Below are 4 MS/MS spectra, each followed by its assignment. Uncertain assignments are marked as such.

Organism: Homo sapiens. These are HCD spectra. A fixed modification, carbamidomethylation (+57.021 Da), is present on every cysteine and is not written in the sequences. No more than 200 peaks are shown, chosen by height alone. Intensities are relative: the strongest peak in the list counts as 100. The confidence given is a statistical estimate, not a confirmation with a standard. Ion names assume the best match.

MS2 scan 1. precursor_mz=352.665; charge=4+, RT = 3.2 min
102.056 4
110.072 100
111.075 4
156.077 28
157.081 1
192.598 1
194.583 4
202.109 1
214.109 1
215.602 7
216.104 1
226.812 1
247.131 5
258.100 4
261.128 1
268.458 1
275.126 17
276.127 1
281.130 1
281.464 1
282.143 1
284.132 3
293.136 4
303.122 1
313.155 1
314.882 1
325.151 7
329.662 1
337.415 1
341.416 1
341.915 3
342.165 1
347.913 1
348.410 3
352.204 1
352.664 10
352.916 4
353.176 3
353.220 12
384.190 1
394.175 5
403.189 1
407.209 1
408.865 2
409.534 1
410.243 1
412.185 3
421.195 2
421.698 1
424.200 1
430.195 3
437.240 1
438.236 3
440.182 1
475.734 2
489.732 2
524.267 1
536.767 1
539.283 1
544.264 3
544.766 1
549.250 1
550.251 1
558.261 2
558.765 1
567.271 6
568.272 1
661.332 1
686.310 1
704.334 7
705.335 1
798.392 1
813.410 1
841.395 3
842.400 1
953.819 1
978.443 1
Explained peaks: 110.07 H immonium | 111.08 H immonium 13C | 156.08 y1 | 157.08 y1 13C | 215.60 y3++ | 216.10 y3++ 13C | 275.13 b5-H2O++ | 281.13 b7+++ | 284.13 b5++ | 293.14 y2 | 348.41 precursor-NH3++++ | 352.66 precursor++++ | 352.92 precursor++++ 13C | 412.19 b7-H2O++ | 421.20 b7++ | 421.70 b7++ 13C | 430.20 y3 | 489.73 b8++ | 549.25 b5-H2O | 558.26 b9++ | 558.77 b9++ 13C | 567.27 b5 | 568.27 b5 13C | 686.31 b6-H2O | 704.33 b6 | 705.34 b6 13C | 841.40 b7 | 842.40 b7 13C | 978.44 b8
Likeliest peptide: GHRSQ(deam)HHHHHH (tentative); alternatively GHRSQHHHHHH via the M+1 peak (doubtful)
Precursor neutral mass: 1406.631 Da

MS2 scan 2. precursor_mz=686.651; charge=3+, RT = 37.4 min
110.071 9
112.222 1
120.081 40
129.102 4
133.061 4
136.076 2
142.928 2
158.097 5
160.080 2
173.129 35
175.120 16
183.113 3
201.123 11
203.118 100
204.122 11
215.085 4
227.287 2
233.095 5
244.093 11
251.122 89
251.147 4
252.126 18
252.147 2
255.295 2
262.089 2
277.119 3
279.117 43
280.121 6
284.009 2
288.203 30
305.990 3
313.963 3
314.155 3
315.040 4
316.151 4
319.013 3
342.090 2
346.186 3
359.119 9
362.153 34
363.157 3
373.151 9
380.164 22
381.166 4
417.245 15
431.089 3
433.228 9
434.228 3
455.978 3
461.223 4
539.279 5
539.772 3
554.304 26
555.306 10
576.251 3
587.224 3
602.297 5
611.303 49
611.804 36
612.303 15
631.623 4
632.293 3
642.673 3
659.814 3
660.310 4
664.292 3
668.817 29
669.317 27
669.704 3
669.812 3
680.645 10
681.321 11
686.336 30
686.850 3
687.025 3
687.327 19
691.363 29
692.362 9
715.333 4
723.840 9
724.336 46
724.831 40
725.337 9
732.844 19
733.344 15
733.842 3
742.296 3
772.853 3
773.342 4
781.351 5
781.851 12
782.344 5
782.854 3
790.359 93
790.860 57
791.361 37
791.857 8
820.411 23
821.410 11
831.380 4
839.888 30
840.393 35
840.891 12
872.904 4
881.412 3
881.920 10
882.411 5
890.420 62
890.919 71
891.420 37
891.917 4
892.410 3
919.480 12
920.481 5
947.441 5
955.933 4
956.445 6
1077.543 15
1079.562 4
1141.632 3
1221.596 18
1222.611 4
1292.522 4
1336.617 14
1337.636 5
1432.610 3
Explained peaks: 110.07 H immonium | 120.08 F immonium | 173.13 internal TV-CO | 175.12 y1 | 183.11 internal TV-H2O | 201.12 internal TV | 215.09 internal MT-H2O | 233.10 internal MT | 244.09 internal DQ | 251.12 a2 | 252.13 a2 13C | 279.12 b2 | 280.12 b2 13C | 288.20 y2 | 316.15 internal TVD | 346.19 y5++ | 359.12 internal DQD | 362.15 b3-H2O | 363.16 b3-H2O 13C | 380.16 b3 | 381.17 b3 13C | 417.25 y3 | 461.22 b4-H2O | 539.28 y9++ | 554.30 y4 | 555.31 y4 13C | 576.25 b5-H2O | 602.30 y11-H2O++ | 611.30 y11++ | 611.80 y11++ 13C | 612.30 y11++ 13C2 | 659.81 y12-H2O++ | 660.31 y12-NH3++ | 668.82 y12++ | 669.32 y12++ 13C | 680.65 precursor-H2O+++ | 691.36 y5 | 692.36 y5 13C | 723.84 y13-H2O++ | 724.34 y13-NH3++ | 724.83 y13-NH3++ 13C | 725.34 y13-NH3++ 13C2 | 732.84 y13++ | 733.34 y13++ 13C | 733.84 y13++ 13C2 | 781.35 y14-H2O++ | 781.85 y14-NH3++ | 790.36 y14++ | 790.86 y14++ 13C | 791.36 y14++ 13C2 | 791.86 y14++ 13C3 | 820.41 y6 | 821.41 y6 13C | 831.38 y15-NH3++ | 839.89 y15++ | 840.39 y15++ 13C | 840.89 y15++ 13C2 | 881.41 y16-H2O++ | 890.42 y16++ | 890.92 y16++ 13C | 891.42 y16++ 13C2 | 891.92 y16++ 13C3 | 919.48 y7 | 920.48 y7 13C | 955.93 y17++ | 1077.54 y9 | 1221.60 y11 | 1336.62 y12
Likeliest peptide: FMTVDQDGSGTVEHHELR (confident)
Formula: C86H132N26O31S
Precursor neutral mass: 2056.931 Da

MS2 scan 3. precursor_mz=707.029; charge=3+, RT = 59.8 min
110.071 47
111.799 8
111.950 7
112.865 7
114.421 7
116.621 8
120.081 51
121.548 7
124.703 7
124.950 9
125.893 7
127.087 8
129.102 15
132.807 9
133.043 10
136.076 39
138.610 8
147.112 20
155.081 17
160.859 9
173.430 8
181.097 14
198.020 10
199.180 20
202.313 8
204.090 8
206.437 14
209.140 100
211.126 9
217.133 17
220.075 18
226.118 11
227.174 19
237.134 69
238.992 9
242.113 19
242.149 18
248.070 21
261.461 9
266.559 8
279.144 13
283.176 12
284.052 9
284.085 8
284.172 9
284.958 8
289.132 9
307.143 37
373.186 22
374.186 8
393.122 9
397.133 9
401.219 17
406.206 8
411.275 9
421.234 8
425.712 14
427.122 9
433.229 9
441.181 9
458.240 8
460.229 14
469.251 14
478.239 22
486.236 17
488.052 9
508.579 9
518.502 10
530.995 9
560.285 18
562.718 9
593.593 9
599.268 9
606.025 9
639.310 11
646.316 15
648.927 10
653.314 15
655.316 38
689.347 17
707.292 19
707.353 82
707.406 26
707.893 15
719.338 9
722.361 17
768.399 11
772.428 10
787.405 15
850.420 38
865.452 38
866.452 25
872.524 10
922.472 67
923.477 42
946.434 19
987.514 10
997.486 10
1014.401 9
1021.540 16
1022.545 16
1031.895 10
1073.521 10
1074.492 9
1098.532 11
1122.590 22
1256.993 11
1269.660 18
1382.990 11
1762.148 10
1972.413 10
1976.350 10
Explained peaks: 110.07 H immonium | 120.08 F immonium | 127.09 internal PG-CO | 129.10 y1-H2O | 147.11 y1 | 155.08 internal PG | 209.14 a2 | 237.13 b2 | 242.11 internal PGS | 279.14 b6-H2O++ | 284.17 y2 | 373.19 internal PFQ | 374.19 internal PFQ 13C | 425.71 b8++ | 433.23 y9++ | 460.23 b5-H2O | 469.25 y5 | 478.24 b5 | 486.24 internal PGSPF | 655.32 y7 | 722.36 b7 | 768.40 y8 | 850.42 b8 | 865.45 y9 | 866.45 y9 13C | 922.47 y10 | 923.48 y10 13C | 997.49 b9 | 1021.54 y11 | 1022.55 y11 13C | 1098.53 b10 | 1122.59 y12 | 1269.66 y13
Likeliest peptide: HVPGSPFQFTVGPLGEGGAHK (confident)
Formula: C97H143N27O27
Precursor neutral mass: 2118.065 Da

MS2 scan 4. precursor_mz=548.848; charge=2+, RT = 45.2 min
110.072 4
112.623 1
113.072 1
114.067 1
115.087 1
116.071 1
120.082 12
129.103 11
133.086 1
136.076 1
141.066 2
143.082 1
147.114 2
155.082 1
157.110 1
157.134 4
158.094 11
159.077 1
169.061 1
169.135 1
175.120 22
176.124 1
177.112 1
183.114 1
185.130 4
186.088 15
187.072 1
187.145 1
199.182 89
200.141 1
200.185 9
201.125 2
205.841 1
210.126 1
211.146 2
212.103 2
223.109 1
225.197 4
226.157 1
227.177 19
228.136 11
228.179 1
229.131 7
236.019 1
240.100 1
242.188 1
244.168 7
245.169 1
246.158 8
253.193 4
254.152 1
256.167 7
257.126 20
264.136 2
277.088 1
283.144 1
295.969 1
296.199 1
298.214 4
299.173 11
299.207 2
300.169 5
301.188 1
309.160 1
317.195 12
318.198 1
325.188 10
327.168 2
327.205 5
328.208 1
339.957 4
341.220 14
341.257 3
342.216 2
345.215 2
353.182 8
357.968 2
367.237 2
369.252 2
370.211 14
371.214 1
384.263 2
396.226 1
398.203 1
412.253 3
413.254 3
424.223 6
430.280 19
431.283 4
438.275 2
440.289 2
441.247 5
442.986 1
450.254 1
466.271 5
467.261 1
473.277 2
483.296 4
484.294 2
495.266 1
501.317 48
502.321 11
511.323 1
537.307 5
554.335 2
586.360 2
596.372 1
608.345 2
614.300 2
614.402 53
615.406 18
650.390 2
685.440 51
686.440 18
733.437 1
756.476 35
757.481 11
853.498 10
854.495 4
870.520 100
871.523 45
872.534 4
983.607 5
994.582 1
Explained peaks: 115.09 internal AA-CO | 143.08 internal AA | 157.11 y1-H2O | 157.13 internal AL-CO | 158.09 y1-NH3 | 175.12 y1 | 176.12 y1 13C | 185.13 internal AL | 186.09 internal NA | 199.18 a2 | 200.14 internal IN-CO | 200.19 a2 13C | 227.18 b2 | 228.14 internal IN | 228.18 b2 13C | 229.13 y2-NH3 | 246.16 y2 | 256.17 internal AAL | 257.13 internal NAA | 298.21 internal LAL | 299.17 internal INA | 300.17 y3-NH3 | 317.20 y3 | 318.20 y3 13C | 327.21 internal AALA | 328.21 internal AALA 13C | 341.22 b3 | 369.25 internal ALAL | 370.21 internal INAA | 371.21 internal INAA 13C | 384.26 a4 | 412.25 b4 | 413.25 y4-NH3 | 430.28 y4 | 431.28 y4 13C | 466.27 b5-NH3 | 483.30 b5 | 484.29 b5 13C | 501.32 y5 | 502.32 y5 13C | 614.40 y6 | 615.41 y6 13C | 650.39 b7-NH3 | 685.44 y7 | 686.44 y7 13C | 756.48 y8 | 757.48 y8 13C | 853.50 y9-NH3 | 854.50 y9-NH3 13C | 870.52 y9 | 871.52 y9 13C | 872.53 y9 13C2 | 983.61 y10
Likeliest peptide: IINAALALAAR (confident)
Formula: C49H89N15O13
Precursor neutral mass: 1095.681 Da